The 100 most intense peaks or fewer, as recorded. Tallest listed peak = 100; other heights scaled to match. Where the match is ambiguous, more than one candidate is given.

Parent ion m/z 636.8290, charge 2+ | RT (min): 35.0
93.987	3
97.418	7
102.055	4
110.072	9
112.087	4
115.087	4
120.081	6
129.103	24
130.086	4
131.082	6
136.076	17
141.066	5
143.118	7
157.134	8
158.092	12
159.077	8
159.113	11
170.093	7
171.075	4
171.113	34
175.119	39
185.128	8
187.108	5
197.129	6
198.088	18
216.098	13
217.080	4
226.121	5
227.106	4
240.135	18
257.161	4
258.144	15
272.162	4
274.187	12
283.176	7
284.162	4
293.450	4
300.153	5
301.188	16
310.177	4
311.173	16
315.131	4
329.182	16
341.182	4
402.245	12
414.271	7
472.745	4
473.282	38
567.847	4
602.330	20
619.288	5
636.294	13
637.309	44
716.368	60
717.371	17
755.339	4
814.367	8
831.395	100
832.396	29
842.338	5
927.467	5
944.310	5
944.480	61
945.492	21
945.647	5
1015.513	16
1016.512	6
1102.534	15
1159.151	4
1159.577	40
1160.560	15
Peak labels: 831.395 y7, 944.480 y8, 716.368 y6, 1159.577 y11, 175.119 y1, 473.282 y4, 171.113 b2, 832.396 y7 isotope, 602.330 y5, 240.135 b3-H2O, 198.088 internal-GSA-H2O, 717.371 y6 isotope, 311.173 b4-H2O, 301.188 a4, 329.182 b4, 1015.513 y9, 258.144 b3, 216.098 internal-GSA, 274.187 y2, 158.092 y1-NH3, 402.245 y3, 185.128 internal-AL, 814.367 y7-NH3, 157.134 internal-AL-CO, 159.077 internal-SA, 143.118 a2, 1016.512 y9 isotope, 131.082 internal-SA-CO, 141.066 internal-SA-H2O, 300.153 internal-ALD, 472.745 y8++, 315.131 internal-NEA, 272.162 internal-SAL, 112.087 Imm-R-NH3, 102.055 Imm-E, 257.161 y2-NH3
Best hit: IGSALDNEAQVR (very high, 99%)
Mods: none
Molecular formula: C52H89N17O20
Explained intensity: 70%
Bonds covered: 11 of 11
Order taken from the database: none

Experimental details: Proteins were cut into peptides with trypsin. Tandem mass spectra were obtained on Q Exactive by means of HCD fragmentation.